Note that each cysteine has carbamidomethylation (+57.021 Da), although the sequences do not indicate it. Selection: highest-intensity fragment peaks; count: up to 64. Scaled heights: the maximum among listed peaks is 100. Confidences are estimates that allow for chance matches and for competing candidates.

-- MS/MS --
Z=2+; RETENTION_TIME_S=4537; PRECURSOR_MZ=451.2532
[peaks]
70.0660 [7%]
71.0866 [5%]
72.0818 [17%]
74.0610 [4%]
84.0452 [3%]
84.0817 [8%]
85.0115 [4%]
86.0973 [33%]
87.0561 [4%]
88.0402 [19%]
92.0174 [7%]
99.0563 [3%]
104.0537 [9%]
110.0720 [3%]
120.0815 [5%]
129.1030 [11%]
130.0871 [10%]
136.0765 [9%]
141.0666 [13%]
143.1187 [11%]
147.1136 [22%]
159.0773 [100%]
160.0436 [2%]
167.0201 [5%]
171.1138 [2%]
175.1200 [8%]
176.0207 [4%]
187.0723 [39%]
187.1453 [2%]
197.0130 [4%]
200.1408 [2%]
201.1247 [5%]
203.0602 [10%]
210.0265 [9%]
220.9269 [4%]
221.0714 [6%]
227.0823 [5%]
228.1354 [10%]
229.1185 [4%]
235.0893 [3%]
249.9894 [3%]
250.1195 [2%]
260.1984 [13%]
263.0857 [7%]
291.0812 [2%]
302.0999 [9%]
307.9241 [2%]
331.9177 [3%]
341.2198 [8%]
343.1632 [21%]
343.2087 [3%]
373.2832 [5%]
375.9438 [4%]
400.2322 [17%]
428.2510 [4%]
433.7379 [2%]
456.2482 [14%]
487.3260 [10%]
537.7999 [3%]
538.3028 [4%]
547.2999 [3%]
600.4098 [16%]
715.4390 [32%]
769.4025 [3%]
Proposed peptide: DADLNLIK 0.99
Modified residues: none | Chemical formula: C39H68N10O14 | Monoisotopic mass: 900.4916 Da | Mass error: +0.2 ppm | Intensity explained: 63% | Order not fixed by the main ion series: D1-A2
Annotated peaks:
ion	m/z
y_1	147.1136
y_2	260.1984
y_3	373.2832
y_4	487.3260
y_5	600.4098
y_6	715.4390
b_2	187.0723
b_3	302.0999
y_1-H2O	129.1030
y_1-NH3	130.0871
a_1	88.0402
a_2	159.0773
int LN-CO	200.1408
int DL-CO	201.1247
int LN	228.1354
int DL	229.1185
int LNL	341.2198
int DLN	343.1632
int DLNL	456.2482
immonium K-NH3	84.0817
immonium L/I	86.0973
immonium N	87.0561

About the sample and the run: Cleaved with trypsin. The experiment used Q Exactive as its mass spectrometer.